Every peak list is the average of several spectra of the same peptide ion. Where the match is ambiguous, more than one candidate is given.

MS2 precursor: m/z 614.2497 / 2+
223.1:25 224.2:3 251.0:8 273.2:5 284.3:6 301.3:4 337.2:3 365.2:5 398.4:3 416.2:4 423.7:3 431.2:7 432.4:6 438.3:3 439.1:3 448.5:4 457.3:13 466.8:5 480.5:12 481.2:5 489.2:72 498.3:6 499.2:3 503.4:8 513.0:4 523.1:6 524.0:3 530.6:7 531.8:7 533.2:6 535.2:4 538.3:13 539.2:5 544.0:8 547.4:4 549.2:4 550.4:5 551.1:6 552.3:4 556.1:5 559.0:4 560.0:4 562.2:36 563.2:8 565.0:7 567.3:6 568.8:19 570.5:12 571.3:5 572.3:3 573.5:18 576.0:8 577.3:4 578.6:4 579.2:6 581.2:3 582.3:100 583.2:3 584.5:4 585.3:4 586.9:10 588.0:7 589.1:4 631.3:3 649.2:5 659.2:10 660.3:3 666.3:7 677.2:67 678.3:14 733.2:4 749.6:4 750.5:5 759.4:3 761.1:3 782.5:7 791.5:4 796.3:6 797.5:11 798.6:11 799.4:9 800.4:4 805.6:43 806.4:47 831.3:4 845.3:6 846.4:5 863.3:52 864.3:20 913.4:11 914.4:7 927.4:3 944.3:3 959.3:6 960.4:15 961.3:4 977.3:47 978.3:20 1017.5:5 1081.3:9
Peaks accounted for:
y3 +M(ox)HK 431.2
y4 +M 562.2
y5 +D 677.2
y6 +W 863.3
y7 +N 977.3
y7++ 489.2
b2 +SY 251.0
b4 +NW 551.1
b7 +DMM(ox) 944.3
b8 +H 1081.3
y5-H2O 659.2
y6-H2O 845.3
y7-H2O 959.3
y7-NH3 960.4
b4-H2O 533.2
b5-NH3 649.2
a2 223.1
y4 iso1 563.2
y5-H2O iso1 660.3
y5 iso1 678.3
y6 iso1 864.3
y7-NH3 iso1 961.3
y7 iso1 978.3
Sequence: SYNWDMM(ox)HK 95%
Modifications: oxidation on M7; Calculated monoisotopic mass: 1226.4849 Da; Source protein: Ribonucleotide monophosphatase NagD (nagD, P0AF24); Location: 121-129; Species: Escherichia coli; Residues the ladder does not order: S1-Y2

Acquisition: This sample is of Escherichia coli origin. Fragmented by CID. Fragment tolerance: 0.5 m/z.